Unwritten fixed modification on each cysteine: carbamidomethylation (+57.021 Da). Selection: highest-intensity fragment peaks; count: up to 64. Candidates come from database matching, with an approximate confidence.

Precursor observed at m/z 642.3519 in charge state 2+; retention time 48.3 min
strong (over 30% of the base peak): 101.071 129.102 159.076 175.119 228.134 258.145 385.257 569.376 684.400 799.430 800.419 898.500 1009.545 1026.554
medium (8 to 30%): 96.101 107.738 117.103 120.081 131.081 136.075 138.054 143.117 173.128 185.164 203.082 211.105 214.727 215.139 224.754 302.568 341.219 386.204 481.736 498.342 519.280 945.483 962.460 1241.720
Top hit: SAVQVDDAIPIR (99%)
PTMs: none | Theoretical neutral mass: 1282.6881 Da | Share of listed intensity explained: 58% | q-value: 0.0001 | Protein match: Coatomer subunit beta (ASPBRDRAFT_174744, A0A1L9UQ15) | Position in protein: 675-686 | Organism: Aspergillus brasiliensis | Order not fixed by the main ion series: S1-A2, P10-I11
Peak labels: y8 (898.500), y3 (385.257), y7 (799.430), y5 (569.376), b2 (159.076), int(VQ) (228.134), y9 (1026.554), b3 (258.145), Imm-Q (101.071), y1 (175.119), y6 (684.400), a2 (131.081), b4 (386.204), y4 (498.342)

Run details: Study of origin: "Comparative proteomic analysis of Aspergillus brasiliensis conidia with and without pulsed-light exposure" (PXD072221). The sample was prepared from Aspergillus brasiliensis CBS 101740. Shotgun proteomics compared Aspergillus brasiliensis conidia exposed to a high-fluence pulsed-light treatment (xenon lamp) with untreated conidia, to assess molecular alterations such as oxidative damage. Four biological replicates per condition, label-free. Conditions of this sample: strain: CBS 101740; material: conidia; treatment: pulsed light; dose: 1.24 J/cm2. Protein digestion was performed with trypsin. The peptides were measured on Q Exactive HF.